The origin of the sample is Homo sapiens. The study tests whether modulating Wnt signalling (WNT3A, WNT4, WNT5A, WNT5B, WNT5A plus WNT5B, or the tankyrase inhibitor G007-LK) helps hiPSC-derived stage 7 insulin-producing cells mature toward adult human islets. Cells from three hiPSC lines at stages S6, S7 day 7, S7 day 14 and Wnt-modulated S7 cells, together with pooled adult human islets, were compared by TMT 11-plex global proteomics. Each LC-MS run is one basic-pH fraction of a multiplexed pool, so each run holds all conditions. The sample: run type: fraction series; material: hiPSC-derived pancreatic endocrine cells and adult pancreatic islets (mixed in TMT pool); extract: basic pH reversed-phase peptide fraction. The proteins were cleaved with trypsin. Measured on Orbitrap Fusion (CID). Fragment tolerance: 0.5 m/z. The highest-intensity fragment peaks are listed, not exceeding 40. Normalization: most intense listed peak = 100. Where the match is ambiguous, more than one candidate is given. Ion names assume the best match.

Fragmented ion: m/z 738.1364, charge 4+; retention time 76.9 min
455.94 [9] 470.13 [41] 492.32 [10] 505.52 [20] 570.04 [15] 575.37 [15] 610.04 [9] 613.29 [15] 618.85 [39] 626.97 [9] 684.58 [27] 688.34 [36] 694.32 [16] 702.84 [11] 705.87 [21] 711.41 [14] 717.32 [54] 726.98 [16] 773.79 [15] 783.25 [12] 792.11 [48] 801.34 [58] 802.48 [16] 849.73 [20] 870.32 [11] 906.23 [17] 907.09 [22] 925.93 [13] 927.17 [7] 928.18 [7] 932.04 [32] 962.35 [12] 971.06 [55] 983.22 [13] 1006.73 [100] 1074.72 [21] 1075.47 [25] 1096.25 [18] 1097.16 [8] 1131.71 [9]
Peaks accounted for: {"613.29": "y5", "870.32": "y8 +GLS", "792.11": "y12^2", "849.73": "y13^2 +D", "971.06": "y15^2 +EN", "1006.73": "y16^2 +A", "1075.47": "y17^2 +H", "717.32": "y17^3", "1131.71": "y18^2 +I", "575.37": "b3 +[TMT6plex]-GQC[Carbamidomethyl]", "688.34": "b4 +I", "801.34": "b5 +I", "470.13": "b6^2 +H", "505.52": "b7^2 +A", "570.04": "b8^2 +E", "626.97": "b9^2 +N", "684.58": "b10^2 +D", "618.85": "b12^3 +EK[TMT6plex]", "694.32": "b14^3 +PE", "925.93": "b21^3", "802.48": "b5 isotope"}
Peptide matches: {"[TMT6plex]-GQC[Carbamidomethyl]IIHAENDEK[TMT6plex]PEGLSPNLNR": "99%"}
Modified residues: a TMT 6/10/11-plex tag on the N-terminus, carbamidomethylation on C3 and a TMT 6/10/11-plex tag on K12; Chemical formula: C119[13C]8H207N35[15N]2O41S; Mass error: -0.5 ppm; Protein's organism: Homo sapiens; Observed mass: 2948.516 Da